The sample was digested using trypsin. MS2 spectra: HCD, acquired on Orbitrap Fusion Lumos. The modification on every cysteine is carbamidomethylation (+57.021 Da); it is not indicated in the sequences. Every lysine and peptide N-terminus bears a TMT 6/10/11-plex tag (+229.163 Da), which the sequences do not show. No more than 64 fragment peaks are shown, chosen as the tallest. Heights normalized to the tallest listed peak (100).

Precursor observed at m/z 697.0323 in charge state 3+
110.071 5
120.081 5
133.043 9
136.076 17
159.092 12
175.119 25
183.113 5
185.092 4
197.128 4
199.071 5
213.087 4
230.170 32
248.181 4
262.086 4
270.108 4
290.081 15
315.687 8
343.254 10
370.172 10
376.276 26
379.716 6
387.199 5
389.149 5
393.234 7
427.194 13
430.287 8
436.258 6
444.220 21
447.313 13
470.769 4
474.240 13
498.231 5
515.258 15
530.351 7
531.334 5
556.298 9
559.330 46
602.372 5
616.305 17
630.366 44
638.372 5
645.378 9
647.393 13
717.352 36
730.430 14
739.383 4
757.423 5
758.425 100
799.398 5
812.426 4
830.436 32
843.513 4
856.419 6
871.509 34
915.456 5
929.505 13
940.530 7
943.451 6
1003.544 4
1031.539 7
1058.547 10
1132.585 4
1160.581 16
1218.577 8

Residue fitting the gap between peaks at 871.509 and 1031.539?
The step is 160.030; cysteine (C) with carbamidomethylation has residue mass 160.031 and matches it.

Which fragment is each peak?
175.119	y1 +R
387.199	y3 +PD
444.220	y4 +G
515.258	y5 +A
616.305	y6 +T
717.352	y7 +T
830.436	y8 +L
929.505	y9 +V
1058.547	y10 +E
1218.577	y11 +C
343.254	b1 +L
430.287	b2 +S
559.330	b3 +E
630.366	b4 +A
758.425	b5 +Q
871.509	b6 +L
1031.539	b7 +C
1160.581	b8 +E
370.172	y3-NH3
427.194	y4-NH3
498.231	y5-NH3
812.426	y8-H2O
531.334	a3
602.372	a4
730.430	a5
843.513	a6
1003.544	a7
1132.585	a8
185.092	internal PD-CO
213.087	internal PD
262.086	internal CE-CO
270.108	internal GPD
290.081	internal CE
389.149	internal CEV
133.043	immonium C(cam)
230.170	intact tag

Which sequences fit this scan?
  LSEAQLCEVLTTAGPDR [confident]

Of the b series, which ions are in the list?
b1, b2, b3, b4, b5, b6, b7 and b8.